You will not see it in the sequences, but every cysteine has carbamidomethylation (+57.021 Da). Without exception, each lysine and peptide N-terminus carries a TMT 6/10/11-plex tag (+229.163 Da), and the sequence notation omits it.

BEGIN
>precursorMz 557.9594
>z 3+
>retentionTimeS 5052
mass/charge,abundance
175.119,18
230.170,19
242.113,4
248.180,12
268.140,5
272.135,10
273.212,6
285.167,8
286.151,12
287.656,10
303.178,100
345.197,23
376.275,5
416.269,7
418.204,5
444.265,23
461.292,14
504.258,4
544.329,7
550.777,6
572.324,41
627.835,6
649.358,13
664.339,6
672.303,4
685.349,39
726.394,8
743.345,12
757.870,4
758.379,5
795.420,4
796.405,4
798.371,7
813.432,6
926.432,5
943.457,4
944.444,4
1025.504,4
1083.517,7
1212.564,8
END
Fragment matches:
303.178  y2+
572.324  b3+
685.349  b11++
345.197  b1+
444.265  b2+
230.170  tag ion
175.119  y1+
286.151  y2-NH3+
743.345  y6-NH3+
287.656  y4++
272.135  int DR
726.394  b5+
285.167  y2-H2O+
416.269  a2+
1083.517  y10-NH3+
544.329  a3+
813.432  b6+
627.835  b10++
550.777  y10++
664.339  y12++
418.204  y3+
796.405  b6-NH3+
242.113  int PGS
795.420  b6-H2O+
672.303  y5-NH3+
Proposed peptide: DVQPGSVADRDQR
Match probability: 99%
Modified residues: only the fixed ones; Chemical formula: C65[13C]4H115N22[15N]O25; Precursor error: +1.5 ppm; Explained intensity: 80%; Neutral mass: 1670.856 Da

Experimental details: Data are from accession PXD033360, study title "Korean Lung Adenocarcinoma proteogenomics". The analysed material came from Homo sapiens. Sample conditions: material: lung tissue; clinical group: never-smoker lung adenocarcinoma without EGFR or ALK alteration; extract: tryptic peptides, high-pH reversed-phase fraction, global proteome; fraction: 11. The peptides come from proteins digested with trypsin. The mass spectrometer used was Q Exactive, with HCD as the fragmentation method.